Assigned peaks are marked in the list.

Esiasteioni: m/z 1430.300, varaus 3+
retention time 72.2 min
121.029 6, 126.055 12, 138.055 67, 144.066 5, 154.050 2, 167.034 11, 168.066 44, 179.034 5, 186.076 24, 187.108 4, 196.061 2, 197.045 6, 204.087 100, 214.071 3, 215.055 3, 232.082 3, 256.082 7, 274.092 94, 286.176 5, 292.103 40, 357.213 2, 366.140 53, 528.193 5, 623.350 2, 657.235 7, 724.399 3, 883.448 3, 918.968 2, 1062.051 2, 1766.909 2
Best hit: unidentified
Observed mass: 4287.878 Da

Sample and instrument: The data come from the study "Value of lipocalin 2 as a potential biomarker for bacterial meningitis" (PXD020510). The sample comes from Homo sapiens. Conditions of this sample: material: cerebrospinal fluid. enzyme=trypsin. For these measurements the instrument was Q Exactive HF.